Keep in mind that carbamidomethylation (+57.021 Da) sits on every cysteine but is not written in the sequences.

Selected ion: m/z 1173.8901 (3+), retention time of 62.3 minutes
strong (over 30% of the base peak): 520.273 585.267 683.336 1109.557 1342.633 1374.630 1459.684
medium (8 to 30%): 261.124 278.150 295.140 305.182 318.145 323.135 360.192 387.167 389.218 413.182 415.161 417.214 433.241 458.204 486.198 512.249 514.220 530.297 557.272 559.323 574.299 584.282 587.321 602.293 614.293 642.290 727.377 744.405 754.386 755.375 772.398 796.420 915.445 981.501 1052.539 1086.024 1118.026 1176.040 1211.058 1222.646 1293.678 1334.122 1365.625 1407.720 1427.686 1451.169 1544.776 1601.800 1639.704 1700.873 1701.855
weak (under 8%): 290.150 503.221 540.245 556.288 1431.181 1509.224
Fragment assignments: 261.124 is internal-PY, 305.182 is y3, 318.145 is internal-GPY, 323.135 is b4-NH3, 360.192 is internal-PYV, 417.214 is internal-GPYV, 433.241 is y4, 486.198 is b5-NH3, 503.221 is b5, 520.273 is y5, 530.297 is internal-PYVGL, 574.299 is a6, 584.282 is b6-H2O, 585.267 is b6-NH3, 602.293 is b6, 642.290 is b7-NH3, 683.336 is y6, 744.405 is a8, 754.386 is b8-H2O, 755.375 is b8-NH3, 772.398 is b8, 796.420 is y7, 981.501 is y9, 1052.539 is y10, 1086.024 is y22-CH4SO++, 1109.557 is y11, 1118.026 is y22++, 1211.058 is y24++, 1222.646 is y12, 1293.678 is y13, 1342.633 is y27-CH4SO++, 1365.625 is y27-H2O++, 1374.630 is y27++, 1407.720 is y14, 1427.686 is y29-CH4SO++, 1431.181 is y28++, 1451.169 is y29-NH3++, 1459.684 is y29++, 1509.224 is y30++, 1544.776 is y15, 1601.800 is y16, 1700.873 is y17
Leading candidate: ANGPYVGLPTEADM(ox)GNSEVGHNALGAGQIYSQGTK [0.98]
PTMs: oxidation on M14
Formula: C149H231N43O54S
Theoretical neutral mass: 3518.6372 Da
Precursor mass error: +3.2 ppm
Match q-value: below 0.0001
Precursor neutral mass: 3518.648 Da
Residues whose order the peaks leave open: A1-Y5, P9-E11, A12-D13, M14-E18, G27-Q28, G33-K35

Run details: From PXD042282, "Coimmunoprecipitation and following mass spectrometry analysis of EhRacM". The sample originates from Entamoeba histolytica HM-1:IMSS. Experimental condition: strain: HM-1:IMSS; material: trophozoites; genotype: HA-EhRacM overexpression; treatment: DSP crosslinking; medium: BIS medium; extract: anti-HA co-immunoprecipitation eluate. Protein digestion was performed with trypsin. Acquired on Orbitrap Fusion Lumos.